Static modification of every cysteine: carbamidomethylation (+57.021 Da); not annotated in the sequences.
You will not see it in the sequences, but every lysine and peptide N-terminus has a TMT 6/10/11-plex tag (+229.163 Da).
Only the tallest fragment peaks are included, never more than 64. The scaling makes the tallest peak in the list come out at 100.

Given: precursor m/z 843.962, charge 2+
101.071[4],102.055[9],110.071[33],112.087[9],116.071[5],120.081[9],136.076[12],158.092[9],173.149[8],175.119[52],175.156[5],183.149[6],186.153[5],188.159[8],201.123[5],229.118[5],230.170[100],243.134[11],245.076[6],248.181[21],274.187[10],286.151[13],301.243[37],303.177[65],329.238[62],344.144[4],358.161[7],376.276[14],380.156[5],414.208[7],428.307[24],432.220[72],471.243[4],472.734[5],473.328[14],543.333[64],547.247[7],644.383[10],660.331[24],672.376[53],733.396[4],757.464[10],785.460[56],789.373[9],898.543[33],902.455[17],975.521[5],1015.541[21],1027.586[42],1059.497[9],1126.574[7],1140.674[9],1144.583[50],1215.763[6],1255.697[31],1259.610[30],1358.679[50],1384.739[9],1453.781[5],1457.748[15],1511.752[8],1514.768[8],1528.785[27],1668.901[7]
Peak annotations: [(175.12, "y1"), (303.18, "y2"), (432.22, "y3"), (547.25, "y4"), (660.33, "y5"), (789.37, "y6"), (902.46, "y7"), (1015.54, "y8"), (1144.58, "y9"), (1259.61, "y10"), (1358.68, "y11"), (329.24, "b1"), (428.31, "b2"), (543.33, "b3"), (672.38, "b4"), (785.46, "b5"), (898.54, "b6"), (1027.59, "b7"), (1140.67, "b8"), (1255.70, "b9"), (1384.74, "b10"), (158.09, "y1-NH3"), (286.15, "y2-NH3"), (414.21, "y3-H2O"), (1126.57, "y9-H2O"), (301.24, "a1"), (644.38, "a4"), (757.46, "a5"), (201.12, "int. LD-CO"), (229.12, "int. LD"), (243.13, "int. EI"), (245.08, "int. DE"), (344.14, "int. VDE"), (358.16, "int. DEI"), (471.24, "int. DEIL"), (101.07, "imm Q"), (102.06, "imm E"), (112.09, "imm R-NH3"), (230.17, "intact tag")]
Matches:
1. VVDEILELDEQR [99%]
Mods: only the fixed ones
Chemical formula: C70[13C]4H124N17[15N]O26
Monoisotopic mass: 1685.9039 Da
Intensity explained: 80%
Measured neutral mass: 1685.909 Da

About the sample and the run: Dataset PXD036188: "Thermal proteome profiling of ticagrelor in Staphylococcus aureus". The sample was prepared from Staphylococcus aureus. Two-dimensional thermal proteome profiling (temperature and ticagrelor concentration) was used to find proteins whose stability or abundance changes when Staphylococcus aureus lysate or live cells are exposed to the antiplatelet drug ticagrelor. This was part of a study of drug combinations in Gram-positive bacteria, where ticagrelor synergised with cationic antibiotics. The sample: tmt mix: ticagrelor doses and temperatures (2D thermal proteome profiling). For digestion, trypsin was used. Instrument for these spectra: Q Exactive.